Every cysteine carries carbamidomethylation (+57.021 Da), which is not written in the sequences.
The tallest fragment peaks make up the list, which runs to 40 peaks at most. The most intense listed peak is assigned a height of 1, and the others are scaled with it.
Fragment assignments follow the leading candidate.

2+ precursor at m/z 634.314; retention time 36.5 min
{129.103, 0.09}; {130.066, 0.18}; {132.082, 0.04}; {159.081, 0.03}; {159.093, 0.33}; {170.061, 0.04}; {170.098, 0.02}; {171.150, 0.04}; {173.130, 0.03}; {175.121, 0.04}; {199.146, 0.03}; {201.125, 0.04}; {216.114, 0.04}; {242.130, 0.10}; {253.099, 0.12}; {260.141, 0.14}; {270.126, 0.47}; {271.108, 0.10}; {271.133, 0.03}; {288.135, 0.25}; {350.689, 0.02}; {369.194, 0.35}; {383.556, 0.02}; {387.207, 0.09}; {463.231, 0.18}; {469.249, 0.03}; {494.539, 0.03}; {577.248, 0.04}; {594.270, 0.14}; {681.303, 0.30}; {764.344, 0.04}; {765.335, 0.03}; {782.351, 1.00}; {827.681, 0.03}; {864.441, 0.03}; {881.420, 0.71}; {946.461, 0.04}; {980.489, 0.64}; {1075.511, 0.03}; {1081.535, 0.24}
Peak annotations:
m/z 782.351: y7
m/z 881.420: y8
m/z 980.489: y9
m/z 270.126: b2-18
m/z 369.194: b3-18
m/z 159.093: W immonium
m/z 681.303: y6
m/z 288.135: b2
m/z 1081.535: y10
m/z 463.231: y4
m/z 260.141: a2
m/z 594.270: y5
m/z 387.207: b3
m/z 764.344: y7-18
m/z 201.125: internal TV
m/z 171.150: internal VV-28
m/z 175.121: y1
m/z 577.248: y5-17
m/z 199.146: internal VV
m/z 173.130: internal TV-28
Best match: WTVVTSMSSNR
Confidence: 0.99
Formula: C53H86N16O18S
Share of listed intensity explained: 83%
Cleavages seen: 8 of 10
Source protein: Kelch-like protein 18 (KLHL18, O94889)
Residues: 410-420
Observed mass: 1266.613 Da

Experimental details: Source species: Homo sapiens. The protein sample was treated with trypsin for digestion. Fragmentation used: HCD.